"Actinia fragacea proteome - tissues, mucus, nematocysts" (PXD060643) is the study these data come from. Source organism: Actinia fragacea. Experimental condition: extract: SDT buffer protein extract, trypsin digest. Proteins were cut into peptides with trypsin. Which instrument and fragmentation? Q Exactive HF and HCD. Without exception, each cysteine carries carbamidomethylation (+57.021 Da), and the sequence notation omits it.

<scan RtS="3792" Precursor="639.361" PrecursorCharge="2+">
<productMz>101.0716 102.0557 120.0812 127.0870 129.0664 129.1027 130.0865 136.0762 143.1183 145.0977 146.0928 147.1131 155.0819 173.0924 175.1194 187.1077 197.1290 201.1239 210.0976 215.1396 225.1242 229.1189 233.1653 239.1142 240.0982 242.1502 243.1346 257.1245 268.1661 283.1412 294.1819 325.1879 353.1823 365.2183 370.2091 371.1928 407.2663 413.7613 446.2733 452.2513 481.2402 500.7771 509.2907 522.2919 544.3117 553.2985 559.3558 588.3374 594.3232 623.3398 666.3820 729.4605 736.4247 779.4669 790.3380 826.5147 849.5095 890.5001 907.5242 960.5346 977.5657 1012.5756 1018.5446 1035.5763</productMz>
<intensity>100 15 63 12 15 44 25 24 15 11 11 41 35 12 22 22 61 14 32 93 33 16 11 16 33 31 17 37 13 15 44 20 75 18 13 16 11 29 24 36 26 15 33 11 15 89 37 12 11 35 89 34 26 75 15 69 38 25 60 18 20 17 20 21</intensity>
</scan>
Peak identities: 147.1131 is y1 +K, 294.1819 is y2 +F, 407.2663 is y3 +L, 522.2919 is y4 +D, 623.3398 is y5 +T, 736.4247 is y6 +I, 849.5095 is y7 +L, 977.5657 is y8 +Q, 173.0924 is b2 +AT, 129.1027 is y1-H2O, 130.0865 is y1-NH3, 960.5346 is y8-NH3, 544.3117 is y9-H2O++, 155.0819 is b2-H2O, 283.1412 is b3-H2O, 145.0977 is a2, 370.2091 is int(QQL), 101.0716 is imm Q, 120.0812 is imm F
Peptide matches:
1. ATQQLITDLFK [almost certain, 99%]
Modifications: none
Molecular formula: C58H96N14O18
Monoisotopic mass: 1276.7027 Da
Explained intensity: 29%
Backbone bonds with an ion: 9 of 10
Order not shown by the fragments: A1-T2